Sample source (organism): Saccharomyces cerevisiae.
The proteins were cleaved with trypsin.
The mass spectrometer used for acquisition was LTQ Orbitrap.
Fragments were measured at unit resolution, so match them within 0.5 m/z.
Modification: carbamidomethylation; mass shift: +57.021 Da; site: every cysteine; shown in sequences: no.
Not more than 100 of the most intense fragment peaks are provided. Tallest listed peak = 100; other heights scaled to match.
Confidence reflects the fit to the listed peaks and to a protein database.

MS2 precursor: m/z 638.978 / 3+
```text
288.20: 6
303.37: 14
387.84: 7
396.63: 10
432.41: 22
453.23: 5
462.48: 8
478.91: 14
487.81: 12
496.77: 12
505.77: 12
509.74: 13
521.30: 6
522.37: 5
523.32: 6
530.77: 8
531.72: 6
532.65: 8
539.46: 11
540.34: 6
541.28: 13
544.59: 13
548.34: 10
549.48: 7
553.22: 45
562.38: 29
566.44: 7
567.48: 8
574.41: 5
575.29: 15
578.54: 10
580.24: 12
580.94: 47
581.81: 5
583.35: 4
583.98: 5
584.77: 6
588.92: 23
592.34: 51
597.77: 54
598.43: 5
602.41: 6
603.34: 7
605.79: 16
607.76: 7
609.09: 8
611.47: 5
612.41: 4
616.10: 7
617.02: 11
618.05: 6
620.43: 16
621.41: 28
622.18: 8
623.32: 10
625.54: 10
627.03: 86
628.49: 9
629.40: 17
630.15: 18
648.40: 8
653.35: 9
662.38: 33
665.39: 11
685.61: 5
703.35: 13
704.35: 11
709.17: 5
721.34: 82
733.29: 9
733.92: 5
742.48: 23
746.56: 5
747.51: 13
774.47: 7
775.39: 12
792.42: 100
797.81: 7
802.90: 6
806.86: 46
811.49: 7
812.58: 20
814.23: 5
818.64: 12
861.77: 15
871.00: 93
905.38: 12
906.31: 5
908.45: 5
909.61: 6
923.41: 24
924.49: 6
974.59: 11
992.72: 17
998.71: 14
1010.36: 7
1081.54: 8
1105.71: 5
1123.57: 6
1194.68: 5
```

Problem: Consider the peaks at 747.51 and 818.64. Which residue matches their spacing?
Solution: The step is 71.13; alanine (A) has residue mass 71.04 and matches it.

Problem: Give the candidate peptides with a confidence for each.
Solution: VGHINIIASSMAECEQR, very high, 99%

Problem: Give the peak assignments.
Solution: y2 303.37 | y3 432.41 | y4 592.34 | y5 721.34 | y6 792.42 | y7 923.41 | y8^2+ 505.77 | y10^2+ 584.77 | y14^2+ 811.49 | y16^2+ 908.45 | b5 521.30 | b7 747.51 | b8 818.64 | b10 992.72 | b11 1123.57 | b11^2+ 562.38 | b12 1194.68 | b12^2+ 597.77 | b13^2+ 662.38 | b14^2+ 742.48 | b15^2+ 806.86 | b16^2+ 871.00 | y4-H2O 574.41 | y4-NH3 575.29 | y5-H2O 703.35 | y6-H2O 774.47 | y6-NH3 775.39 | b10-H2O 974.59 | b10-H2O^2+ 487.81 | b12-H2O^2+ 588.92 | b10^2+ or y8-H2O^2+ 496.77 | y7 M+1 924.49

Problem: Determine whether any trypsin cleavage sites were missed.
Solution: Missed sites: 0.

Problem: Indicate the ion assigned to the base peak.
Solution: m/z 792.42, ion y6, the last 6 residues (AECEQR), charge 1+.